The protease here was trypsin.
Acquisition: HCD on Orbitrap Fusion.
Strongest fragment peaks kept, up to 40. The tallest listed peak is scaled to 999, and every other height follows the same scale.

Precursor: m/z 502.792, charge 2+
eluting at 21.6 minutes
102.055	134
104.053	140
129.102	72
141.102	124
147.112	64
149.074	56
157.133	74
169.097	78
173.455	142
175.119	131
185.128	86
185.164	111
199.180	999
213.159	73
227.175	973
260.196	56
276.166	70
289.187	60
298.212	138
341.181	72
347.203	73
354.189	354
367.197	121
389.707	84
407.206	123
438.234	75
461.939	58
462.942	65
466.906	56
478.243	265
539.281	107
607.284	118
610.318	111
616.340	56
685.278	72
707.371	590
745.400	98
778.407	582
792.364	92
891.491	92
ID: ILAPATAYGK - firm
Mods: none
Chemical formula: C47H77N11O13
Share of listed intensity explained: 70%
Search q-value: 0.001
Specificity: one end was not made by the enzyme
Order not fixed by the main ion series: Y8-G9
Ion assignments:
* 129.102 = y1-H2O
* 141.102 = int(AP-CO)
* 147.112 = y1
* 157.133 = int(LA-CO)
* 169.097 = int(AP)
* 185.128 = int(LA)
* 199.180 = a2
* 227.175 = b2
* 298.212 = b3
* 341.181 = int(APAT)
* 354.189 = y7++
* 367.197 = y3
* 389.707 = y8++
* 438.234 = y4
* 539.281 = y5
* 610.318 = y6
* 707.371 = y7
* 778.407 = y8
* 891.491 = y9